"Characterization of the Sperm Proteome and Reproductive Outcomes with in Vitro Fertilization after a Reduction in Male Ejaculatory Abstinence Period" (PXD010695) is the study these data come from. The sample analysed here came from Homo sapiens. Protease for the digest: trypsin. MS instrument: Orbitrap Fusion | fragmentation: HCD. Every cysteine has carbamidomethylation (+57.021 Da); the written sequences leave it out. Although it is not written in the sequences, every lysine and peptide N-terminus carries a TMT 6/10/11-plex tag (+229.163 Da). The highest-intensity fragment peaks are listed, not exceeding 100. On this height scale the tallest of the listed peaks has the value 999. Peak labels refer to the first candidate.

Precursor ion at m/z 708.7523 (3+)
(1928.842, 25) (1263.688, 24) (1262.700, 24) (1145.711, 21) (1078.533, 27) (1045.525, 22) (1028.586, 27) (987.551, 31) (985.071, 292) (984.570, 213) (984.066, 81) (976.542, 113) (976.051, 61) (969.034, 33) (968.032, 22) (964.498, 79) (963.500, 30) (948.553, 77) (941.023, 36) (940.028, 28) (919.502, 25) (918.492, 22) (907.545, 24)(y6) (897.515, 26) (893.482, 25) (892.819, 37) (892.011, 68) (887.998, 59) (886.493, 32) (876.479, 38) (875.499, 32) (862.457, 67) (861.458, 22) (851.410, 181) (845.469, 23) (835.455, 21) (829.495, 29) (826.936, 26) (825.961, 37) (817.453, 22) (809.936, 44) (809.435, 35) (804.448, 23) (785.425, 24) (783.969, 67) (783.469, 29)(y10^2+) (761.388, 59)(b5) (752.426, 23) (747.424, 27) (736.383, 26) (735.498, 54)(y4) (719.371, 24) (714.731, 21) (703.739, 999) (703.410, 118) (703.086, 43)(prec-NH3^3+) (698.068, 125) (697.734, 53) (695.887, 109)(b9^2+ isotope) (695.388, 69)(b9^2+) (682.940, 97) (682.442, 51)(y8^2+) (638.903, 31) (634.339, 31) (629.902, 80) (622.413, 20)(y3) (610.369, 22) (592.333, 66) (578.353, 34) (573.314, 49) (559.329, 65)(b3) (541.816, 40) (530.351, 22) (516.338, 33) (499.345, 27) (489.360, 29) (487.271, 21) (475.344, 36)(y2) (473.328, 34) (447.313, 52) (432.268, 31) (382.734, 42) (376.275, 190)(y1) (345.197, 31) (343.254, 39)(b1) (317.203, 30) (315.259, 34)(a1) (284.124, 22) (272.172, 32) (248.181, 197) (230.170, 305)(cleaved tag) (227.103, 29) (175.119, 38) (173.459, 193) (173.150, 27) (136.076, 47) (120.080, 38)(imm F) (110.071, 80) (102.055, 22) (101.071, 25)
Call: ITDSDVKGDLFVK
How sure: fairly confident, 90%
Error: -4.5 ppm; Explained intensity: 18%; Bonds covered: 8 of 12; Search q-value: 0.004; Taxon: Homo sapiens; Observed mass: 2123.235 Da